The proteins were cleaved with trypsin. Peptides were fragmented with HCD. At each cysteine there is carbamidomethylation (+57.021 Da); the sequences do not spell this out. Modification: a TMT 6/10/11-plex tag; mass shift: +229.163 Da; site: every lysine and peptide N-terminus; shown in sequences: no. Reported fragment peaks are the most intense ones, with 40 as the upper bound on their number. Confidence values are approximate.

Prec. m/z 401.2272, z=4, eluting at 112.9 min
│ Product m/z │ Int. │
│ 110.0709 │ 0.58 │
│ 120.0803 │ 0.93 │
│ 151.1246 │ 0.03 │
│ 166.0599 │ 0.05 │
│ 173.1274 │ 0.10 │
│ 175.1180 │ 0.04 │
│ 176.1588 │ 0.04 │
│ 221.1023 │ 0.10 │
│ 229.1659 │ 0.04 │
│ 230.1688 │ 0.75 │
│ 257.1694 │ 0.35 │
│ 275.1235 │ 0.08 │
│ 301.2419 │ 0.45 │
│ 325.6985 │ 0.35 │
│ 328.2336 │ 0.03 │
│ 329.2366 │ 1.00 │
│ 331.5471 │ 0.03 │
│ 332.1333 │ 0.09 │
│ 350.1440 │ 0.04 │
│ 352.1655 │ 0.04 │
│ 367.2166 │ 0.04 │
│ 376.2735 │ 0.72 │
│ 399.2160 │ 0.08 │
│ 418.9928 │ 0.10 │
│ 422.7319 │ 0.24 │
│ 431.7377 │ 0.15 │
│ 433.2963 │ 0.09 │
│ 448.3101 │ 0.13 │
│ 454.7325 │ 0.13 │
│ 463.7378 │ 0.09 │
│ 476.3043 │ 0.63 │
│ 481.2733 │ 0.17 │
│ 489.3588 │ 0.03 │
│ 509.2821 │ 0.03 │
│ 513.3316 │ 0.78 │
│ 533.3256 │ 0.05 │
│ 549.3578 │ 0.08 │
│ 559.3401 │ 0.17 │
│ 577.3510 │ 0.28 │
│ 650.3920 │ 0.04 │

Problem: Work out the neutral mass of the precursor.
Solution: Result 1600.880 Da; calc: (m/z − 1.00728) × 4.

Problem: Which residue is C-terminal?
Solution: Residue: lysine (K).

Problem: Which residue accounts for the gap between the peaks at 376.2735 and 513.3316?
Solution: The residue mass of histidine (H) is 137.0589, which matches the gap of 137.0581.

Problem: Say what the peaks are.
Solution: 376.2735 [y1] | 513.3316 [y2] | 257.1694 [y2(2+)] | 650.3920 [y3] | 325.6985 [y3(2+)] | 399.2160 [y4(2+)] | 463.7378 [y5(2+)] | 329.2366 [b1] | 476.3043 [b2] | 577.3510 [b3] | 367.2166 [y4-CH4SO(2+)] | 431.7377 [y5-CH4SO(2+)] | 454.7325 [y5-H2O(2+)] | 559.3401 [b3-H2O] | 301.2419 [a1] | 448.3101 [a2] | 549.3578 [a3] | 275.1235 [internal HH] | 110.0709 [imm. H] | 120.0803 [imm. F] | 230.1688 [intact tag]

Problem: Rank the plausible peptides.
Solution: VFTVEM(+15.99)HHK
ID confidence: near certain, 99%

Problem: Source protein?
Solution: Elongation factor Tu, chloroplastic (CHLRE_12g498600v5, A0A2K3D3E1), residues 346 to 354 (other genes whose proteins hold it: 2).